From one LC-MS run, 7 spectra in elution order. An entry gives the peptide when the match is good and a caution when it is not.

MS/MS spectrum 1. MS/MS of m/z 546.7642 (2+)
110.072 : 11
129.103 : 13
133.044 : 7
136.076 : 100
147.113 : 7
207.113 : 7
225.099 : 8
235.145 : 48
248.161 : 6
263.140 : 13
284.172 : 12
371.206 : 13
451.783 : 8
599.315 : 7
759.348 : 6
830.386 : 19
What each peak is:
147.113 y1 +K
284.172 y2 +H
371.206 y3 +S
599.315 y5 +EV
759.348 y6 +C[Carbamidomethyl]
830.386 y7 +A
263.140 b2 +VY
129.103 y1-H2O
235.145 a2
225.099 internal SH
110.072 Imm-H
133.044 Imm-C(cam)
136.076 Imm-Y
Assignment: VYAC[Carbamidomethyl]EVSHK (near certain, 99%)

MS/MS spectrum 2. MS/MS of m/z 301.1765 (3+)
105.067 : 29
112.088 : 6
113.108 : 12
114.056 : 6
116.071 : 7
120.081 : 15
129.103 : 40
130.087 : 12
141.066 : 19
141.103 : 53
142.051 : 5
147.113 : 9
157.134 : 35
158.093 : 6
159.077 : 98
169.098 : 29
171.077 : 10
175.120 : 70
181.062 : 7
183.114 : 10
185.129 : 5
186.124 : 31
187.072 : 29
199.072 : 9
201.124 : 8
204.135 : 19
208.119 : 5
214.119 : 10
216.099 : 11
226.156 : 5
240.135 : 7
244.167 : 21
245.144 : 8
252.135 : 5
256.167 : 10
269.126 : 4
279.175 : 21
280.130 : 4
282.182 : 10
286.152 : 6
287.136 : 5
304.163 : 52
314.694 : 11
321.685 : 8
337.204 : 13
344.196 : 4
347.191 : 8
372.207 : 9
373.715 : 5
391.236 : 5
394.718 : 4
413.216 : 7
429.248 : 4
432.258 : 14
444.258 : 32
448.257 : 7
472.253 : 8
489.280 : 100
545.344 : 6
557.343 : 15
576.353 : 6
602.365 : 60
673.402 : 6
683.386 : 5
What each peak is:
175.120 y1 +R
304.163 y2 +E
489.280 y3 +K[Carbamidomethyl]
245.144 y3 2+
602.365 y4 +L
673.402 y5 +A
337.204 y5 2+
394.718 y6 2+ +D
158.093 y1-NH3
286.152 y2-H2O
287.136 y2-NH3
472.253 y3-NH3
201.124 a2
112.088 Imm-R-NH3
Assignment: LDALK[Carbamidomethyl]ER (likely, 75%)

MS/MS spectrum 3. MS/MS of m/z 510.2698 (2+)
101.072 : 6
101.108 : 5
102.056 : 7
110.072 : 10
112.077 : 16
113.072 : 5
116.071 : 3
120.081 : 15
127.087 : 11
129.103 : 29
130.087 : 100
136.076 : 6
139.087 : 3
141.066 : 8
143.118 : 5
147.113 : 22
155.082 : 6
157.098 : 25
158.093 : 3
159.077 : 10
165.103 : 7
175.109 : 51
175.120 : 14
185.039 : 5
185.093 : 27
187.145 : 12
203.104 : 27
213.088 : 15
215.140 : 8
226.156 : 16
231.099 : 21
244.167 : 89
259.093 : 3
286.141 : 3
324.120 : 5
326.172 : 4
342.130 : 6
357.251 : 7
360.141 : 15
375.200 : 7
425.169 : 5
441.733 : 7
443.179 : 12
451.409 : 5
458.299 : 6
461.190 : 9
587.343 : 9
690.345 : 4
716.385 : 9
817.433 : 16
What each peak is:
147.113 y1 +K
244.167 y2 +P
357.251 y3 +L
458.299 y4 +T
587.343 y5 +E
716.385 y6 +E
817.433 y7 +T
203.104 b2 +TT
129.103 y1-H2O
130.087 y1-NH3
226.156 y2-H2O
185.093 b2-H2O
286.141 b3-H2O
175.109 a2
187.145 internal TL-CO
213.088 internal TE-H2O
215.140 internal TL
231.099 internal TE
259.093 internal EE
342.130 internal TEE-H2O
360.141 internal TEE
461.190 internal TTEE
101.108 Imm-K
102.056 Imm-E
Assignment: TTTEETLPK (near certain, 99%)

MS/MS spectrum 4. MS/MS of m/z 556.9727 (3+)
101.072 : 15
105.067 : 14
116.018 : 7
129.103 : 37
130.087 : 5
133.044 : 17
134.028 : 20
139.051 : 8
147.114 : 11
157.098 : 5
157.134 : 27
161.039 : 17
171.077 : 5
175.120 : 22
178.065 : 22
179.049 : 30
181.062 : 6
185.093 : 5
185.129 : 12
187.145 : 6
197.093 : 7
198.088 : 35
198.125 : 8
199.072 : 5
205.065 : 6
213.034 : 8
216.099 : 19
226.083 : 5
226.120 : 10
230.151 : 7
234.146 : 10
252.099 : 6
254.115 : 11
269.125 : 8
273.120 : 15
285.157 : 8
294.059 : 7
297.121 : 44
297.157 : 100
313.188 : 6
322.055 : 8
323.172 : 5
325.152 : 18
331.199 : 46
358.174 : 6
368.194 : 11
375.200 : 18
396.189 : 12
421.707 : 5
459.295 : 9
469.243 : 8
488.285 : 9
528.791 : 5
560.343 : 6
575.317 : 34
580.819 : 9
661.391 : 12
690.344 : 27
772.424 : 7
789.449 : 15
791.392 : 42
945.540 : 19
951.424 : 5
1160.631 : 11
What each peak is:
147.114 y1 +K
234.146 y2 +S
331.199 y3 +P
459.295 y4 +K
230.151 y4 2+
560.343 y5 +T
661.391 y6 +T
789.449 y7 +Q
945.540 y9 +GV
1160.631 y11 +SQ
580.819 y11 2+
197.093 b2 +VN[Ammonia-loss]
254.115 b3 +G
325.152 b4 +A
396.189 b5 +A
129.103 y1-H2O
130.087 y1-NH3
313.188 y3-H2O
157.098 y3-H2O 2+
772.424 y7-NH3
528.791 y10-NH3 2+
226.120 a3
297.157 a4
368.194 a5
226.083 internal N[Ammonia-loss]GA
273.120 internal SQG
285.157 internal QGV
297.121 internal N[Ammonia-loss]GAA
101.072 Imm-Q
Assignment: VN[Ammonia-loss]GAAISQGVQTTKPSK (likely, 70%)

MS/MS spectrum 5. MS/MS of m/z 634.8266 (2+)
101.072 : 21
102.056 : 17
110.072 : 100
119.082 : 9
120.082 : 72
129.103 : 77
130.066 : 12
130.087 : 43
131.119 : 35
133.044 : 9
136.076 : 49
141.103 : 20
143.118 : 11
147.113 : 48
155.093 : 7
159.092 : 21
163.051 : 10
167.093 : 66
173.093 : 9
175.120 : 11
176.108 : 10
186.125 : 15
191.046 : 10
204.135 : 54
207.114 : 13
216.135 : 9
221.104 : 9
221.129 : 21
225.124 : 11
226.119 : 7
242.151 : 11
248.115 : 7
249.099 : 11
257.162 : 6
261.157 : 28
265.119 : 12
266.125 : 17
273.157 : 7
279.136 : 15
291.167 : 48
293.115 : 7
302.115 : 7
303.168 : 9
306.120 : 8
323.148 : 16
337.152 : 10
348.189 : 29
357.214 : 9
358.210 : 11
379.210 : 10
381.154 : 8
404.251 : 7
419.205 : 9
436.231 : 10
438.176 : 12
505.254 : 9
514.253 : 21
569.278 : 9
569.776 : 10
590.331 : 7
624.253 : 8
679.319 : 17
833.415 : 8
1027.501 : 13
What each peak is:
147.113 y1 +K
204.135 y2 +G
291.167 y3 +S
404.251 y4 +L
590.331 y5 +W
833.415 y7 +QD
1027.501 y8 +H[Carbamidomethyl]
514.253 y8 2+
242.151 b2 +IQ
436.231 b3 +H[Carbamidomethyl]
679.319 b5 +QD
129.103 y1-H2O
130.087 y1-NH3
186.125 y2-H2O
273.157 y3-H2O
569.278 y9-H2O 2+
225.124 b2-NH3
419.205 b3-NH3
438.176 internal H[Carbamidomethyl]QD
624.253 internal H[Carbamidomethyl]QDW
101.072 Imm-Q
110.072 Imm-H
159.092 Imm-W
569.776 y9-H2O 2+ isotope
Assignment: IQH[Carbamidomethyl]QDWLSGK (very likely, 90%)

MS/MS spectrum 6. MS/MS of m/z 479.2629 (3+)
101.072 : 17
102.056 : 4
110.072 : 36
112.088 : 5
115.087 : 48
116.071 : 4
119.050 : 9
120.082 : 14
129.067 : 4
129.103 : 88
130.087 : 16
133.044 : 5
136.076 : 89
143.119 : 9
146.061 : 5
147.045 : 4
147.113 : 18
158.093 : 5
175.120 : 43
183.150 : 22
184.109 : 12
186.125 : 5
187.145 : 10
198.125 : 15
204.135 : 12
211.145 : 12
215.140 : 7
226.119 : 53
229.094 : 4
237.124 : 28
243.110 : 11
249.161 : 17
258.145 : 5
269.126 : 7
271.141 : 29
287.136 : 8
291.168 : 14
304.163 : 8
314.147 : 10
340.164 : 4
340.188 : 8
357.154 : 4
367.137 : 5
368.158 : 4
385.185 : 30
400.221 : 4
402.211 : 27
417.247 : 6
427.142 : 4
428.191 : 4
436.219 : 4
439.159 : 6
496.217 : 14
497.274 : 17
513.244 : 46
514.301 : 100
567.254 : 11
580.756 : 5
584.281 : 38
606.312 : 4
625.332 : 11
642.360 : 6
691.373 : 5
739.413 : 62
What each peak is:
175.120 y1 +R
304.163 y2 +E
417.247 y3 +I
514.301 y4 +P
642.360 y5 +Q
739.413 y6 +P
271.141 b2 +[Carbamidomethyl]-VN
385.185 b3 +N
513.244 b4 +Q
584.281 b5 +A
158.093 y1-NH3
287.136 y2-NH3
400.221 y3-NH3
497.274 y4-NH3
625.332 y5-NH3
368.158 b3-NH3
496.217 b4-NH3
567.254 b5-NH3
129.103 a1
183.150 internal LP-CO
198.125 internal PQ-CO
211.145 internal LP
226.119 internal PQ
229.094 internal NN
243.110 internal NQ
314.147 internal NQA
340.188 internal PIE
357.154 internal NNQ
428.191 internal NNQA
101.072 Imm-Q
102.056 Imm-E
112.088 Imm-R-NH3
Assignment: [Carbamidomethyl]-VNNQALPQPIER (likely, 75%)

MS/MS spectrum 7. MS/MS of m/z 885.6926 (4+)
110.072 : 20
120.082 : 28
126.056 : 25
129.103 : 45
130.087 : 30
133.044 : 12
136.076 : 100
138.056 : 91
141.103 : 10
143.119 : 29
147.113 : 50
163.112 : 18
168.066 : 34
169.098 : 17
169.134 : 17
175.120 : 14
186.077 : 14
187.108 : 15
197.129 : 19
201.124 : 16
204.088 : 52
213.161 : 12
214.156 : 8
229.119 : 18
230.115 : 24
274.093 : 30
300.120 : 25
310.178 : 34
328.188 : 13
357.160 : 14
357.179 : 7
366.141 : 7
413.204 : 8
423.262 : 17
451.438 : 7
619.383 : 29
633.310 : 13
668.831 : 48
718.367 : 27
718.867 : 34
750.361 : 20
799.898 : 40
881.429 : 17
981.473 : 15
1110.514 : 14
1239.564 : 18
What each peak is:
147.113 y1 +K
310.178 y2 +Y
423.262 y3 +L
619.383 y5 +PV
981.473 y8 +SDC[Carbamidomethyl]
1110.514 y9 +E
1239.564 y10 +E
357.179 b3 +[Carbamidomethyl]-IAD
633.310 b12 2+
668.831 b13 2+ +A
718.367 b14 2+ +V
799.898 b15 2+ +Y
881.429 b16 2+ +Y
129.103 y1-H2O
130.087 y1-NH3
143.119 a1
214.156 a2
169.134 internal PV-CO
197.129 internal PV
201.124 internal LD-CO
213.161 internal LV
229.119 internal LD
230.115 internal SAA
328.188 internal VLD
357.160 internal C[Carbamidomethyl]PV
110.072 Imm-H
133.044 Imm-C(cam)
136.076 Imm-Y
718.867 b14 2+ isotope
Assignment: [Carbamidomethyl]-IADAHVDKAESAAVYYLVLDVEESDC[Carbamidomethyl]PVLYK (long shot, 15%) / IAD[Carbamidomethyl]AHVDKAESAAVYYLVLDVEESDC[Carbamidomethyl]PVLYK (long shot, 10%) / IADAH[Carbamidomethyl]VDKAESAAVYYLVLDVEESDC[Carbamidomethyl]PVLYK (long shot, 5%)
Too few site-determining ions to place the modification firmly.

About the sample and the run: The origin of the sample is Equus caballus. Synovial fluid from horses with varying osteoarthritis severity was analysed by label-free proteomics, both native and after ProteoMiner depletion. The study aims to find protein markers that stratify osteoarthritis severity. Recorded for this sample: material: synovial fluid; extract: native (no depletion). Protein digestion was performed with trypsin. MS used: Q Exactive.